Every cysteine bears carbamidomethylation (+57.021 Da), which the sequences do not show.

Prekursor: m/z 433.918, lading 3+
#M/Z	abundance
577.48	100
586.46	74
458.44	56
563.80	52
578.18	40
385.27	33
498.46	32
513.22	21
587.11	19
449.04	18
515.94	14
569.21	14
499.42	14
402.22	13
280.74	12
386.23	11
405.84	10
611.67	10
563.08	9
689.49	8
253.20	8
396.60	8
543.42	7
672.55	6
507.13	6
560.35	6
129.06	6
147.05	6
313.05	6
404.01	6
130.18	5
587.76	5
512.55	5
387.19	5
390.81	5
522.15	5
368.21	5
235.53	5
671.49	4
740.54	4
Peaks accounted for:
| m/z | ion |
|---|---|
| 147.05 | y1 |
| 253.20 | b2-NH3 |
| 280.74 | y4²⁺ |
| 368.21 | b3-NH3 |
| 385.27 | b3 |
| 386.23 | b3 13C |
| 402.22 | y6²⁺ |
| 449.04 | b7²⁺ |
| 458.44 | y7²⁺ |
| 498.46 | b4 |
| 499.42 | b4 13C |
| 513.22 | b8²⁺ |
| 515.94 | y8²⁺ |
| 543.42 | y4-NH3 |
| 560.35 | y4 |
| 577.48 | b9²⁺ |
| 611.67 | b5 |
| 671.49 | y5-H2O |
| 689.49 | y5 |
| 740.54 | b6 |
Proposed peptides:
  IRDLLERQEK [0.99]
Modified residues: none | Elemental formula: C55H98N18O18 | Monoisotopic mass: 1298.7306 Da | Matched intensity: 57% | Measured neutral mass: 1298.732 Da | Stretches of unproven order: I1-R2

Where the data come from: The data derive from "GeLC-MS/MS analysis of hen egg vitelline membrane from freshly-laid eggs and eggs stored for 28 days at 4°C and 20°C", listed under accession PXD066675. The biological source of the sample is Gallus gallus. The study asks how the proteome of the hen egg vitelline membrane changes during 28 days of egg storage at 4 °C and at 20 °C. Membranes from freshly laid eggs and from stored eggs were pooled (six pools of four eggs per condition) and analysed by label-free GeLC-MS/MS in technical triplicate. Recorded for this sample: strain: Lohmann Tradition laying hens; material: egg vitelline membrane; time: 28 days storage; treatment: storage at 4 °C. Protein digestion was performed with trypsin. The mass spectrometer was LTQ Orbitrap Velos. Fragment tolerance: 0.5 m/z.